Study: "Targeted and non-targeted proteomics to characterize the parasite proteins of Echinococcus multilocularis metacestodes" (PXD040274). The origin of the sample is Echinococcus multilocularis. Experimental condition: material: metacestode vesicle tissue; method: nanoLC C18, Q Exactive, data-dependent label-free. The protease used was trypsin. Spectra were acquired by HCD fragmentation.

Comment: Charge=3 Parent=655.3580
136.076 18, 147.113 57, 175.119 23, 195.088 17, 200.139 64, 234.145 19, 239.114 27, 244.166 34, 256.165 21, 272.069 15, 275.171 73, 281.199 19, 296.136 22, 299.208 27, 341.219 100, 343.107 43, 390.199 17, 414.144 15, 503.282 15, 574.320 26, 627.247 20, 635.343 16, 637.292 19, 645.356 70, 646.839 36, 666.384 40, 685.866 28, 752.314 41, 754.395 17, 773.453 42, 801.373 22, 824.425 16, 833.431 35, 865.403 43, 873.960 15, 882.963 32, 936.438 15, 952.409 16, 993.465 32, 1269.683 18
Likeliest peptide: AKVTGHTGPDNLKAALDGAK
Reliability: 99%
Alternatives: none
Modified residues: none; Chemical formula: C84H142N26O28; Calculated mass: 1963.0487 Da; Mass error: +1.8 ppm; Bond coverage: 13 of 19; Precursor neutral mass: 1963.052 Da; Order not fixed by the main ion series: A1-K2, T4-G5, G8-L12
Assignments:
ion	m/z
y3	275.171
y7	645.356
b2	200.139
y1	147.113
y8	773.453
y17++	833.431
y18++	882.963
y14++	685.866
b3	299.208
int(HT)	239.114
y6	574.320
int(TGH)	296.136
int(AAL)	256.165
b3-H2O	281.199
y13	1269.683
y15++	754.395
int(GH)	195.088
y4	390.199
y17-H2O++	824.425
y13++	635.343
y5	503.282
b18++	873.960
Looks chimeric with: SGSSGAIDEEGFR, 2+, precursor 656.29. Ions: y1 175.119, y5 637.292, y7 865.403, y8 936.438, y9 993.465